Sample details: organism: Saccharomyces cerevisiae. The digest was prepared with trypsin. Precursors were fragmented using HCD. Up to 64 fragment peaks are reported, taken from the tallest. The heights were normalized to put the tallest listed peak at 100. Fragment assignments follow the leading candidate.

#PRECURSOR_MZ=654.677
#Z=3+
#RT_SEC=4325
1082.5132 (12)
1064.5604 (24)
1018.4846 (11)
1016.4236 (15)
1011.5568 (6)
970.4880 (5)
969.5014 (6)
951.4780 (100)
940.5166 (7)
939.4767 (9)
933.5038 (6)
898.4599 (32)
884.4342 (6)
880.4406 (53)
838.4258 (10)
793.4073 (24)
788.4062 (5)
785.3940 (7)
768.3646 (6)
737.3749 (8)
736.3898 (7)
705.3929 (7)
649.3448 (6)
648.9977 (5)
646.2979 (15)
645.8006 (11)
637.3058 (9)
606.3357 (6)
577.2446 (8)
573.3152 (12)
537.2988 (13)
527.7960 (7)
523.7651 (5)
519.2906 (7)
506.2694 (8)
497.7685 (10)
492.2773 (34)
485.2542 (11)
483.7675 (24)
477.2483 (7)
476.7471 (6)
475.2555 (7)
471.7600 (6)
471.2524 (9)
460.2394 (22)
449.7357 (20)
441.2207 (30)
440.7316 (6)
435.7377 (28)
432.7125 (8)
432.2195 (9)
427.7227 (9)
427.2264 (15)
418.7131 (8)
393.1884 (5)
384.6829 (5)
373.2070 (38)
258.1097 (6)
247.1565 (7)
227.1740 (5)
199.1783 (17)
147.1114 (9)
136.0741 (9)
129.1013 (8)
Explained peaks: 951.4780 y9, 880.4406 y8, 373.2070 y3, 898.4599 b8, 441.2207 b8-NH3^2, 793.4073 y7, 1064.5604 y10, 460.2394 y4, 449.7357 b8^2, 199.1783 LI-CO internal, 573.3152 y5, 497.7685 b9-NH3^2, 136.0741 imm Y, 147.1114 y1, 432.2195 y8-NH3^2, 129.1013 y1-H2O, 506.2694 b9^2, 785.3940 b7, 736.3898 y6, 1011.5568 b9, 768.3646 b7-NH3, 440.7316 y8^2, 648.9977 precursor-NH3^3, 393.1884 b7^2, 384.6829 b7-NH3^2, 227.1740 LI internal
Likeliest peptide: (+26)-KGSKEDNLIASGYLSPEK (toss-up, 55%)